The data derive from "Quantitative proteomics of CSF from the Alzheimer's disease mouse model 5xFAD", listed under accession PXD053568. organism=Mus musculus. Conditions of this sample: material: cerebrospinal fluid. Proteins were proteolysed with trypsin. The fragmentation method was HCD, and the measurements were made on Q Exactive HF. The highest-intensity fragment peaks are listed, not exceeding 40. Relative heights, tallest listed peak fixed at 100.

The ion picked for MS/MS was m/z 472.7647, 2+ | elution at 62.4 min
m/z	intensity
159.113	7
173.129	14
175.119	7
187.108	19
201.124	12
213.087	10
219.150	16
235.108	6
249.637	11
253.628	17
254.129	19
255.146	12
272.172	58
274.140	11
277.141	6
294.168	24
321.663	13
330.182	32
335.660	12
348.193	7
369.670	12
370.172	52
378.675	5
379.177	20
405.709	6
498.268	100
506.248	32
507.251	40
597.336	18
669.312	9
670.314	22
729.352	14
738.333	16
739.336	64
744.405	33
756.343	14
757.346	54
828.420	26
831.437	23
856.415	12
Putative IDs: {"LSFVPEPR": 0.99}
Mods: none | Chemical formula: C44H69N11O12 | Calculated monoisotopic mass: 943.5127 Da | Error: +2.3 ppm | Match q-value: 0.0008 | From protein: Prosaposin receptor GPR37 (Gpr37, Q9QY42) | Taxon: Mus musculus | Precursor neutral mass: 943.515 Da | Cleavage: one end was not made by the enzyme | Order not shown by the fragments: P5-E6
Interpreted peaks:
  173.13 a2
  175.12 y1
  201.12 b2
  249.64 y4^2
  255.15 y2-NH3
  272.17 y2
  330.18 b3-H2O
  348.19 b3
  498.27 y4
  597.34 y5
  744.41 y6
  831.44 y7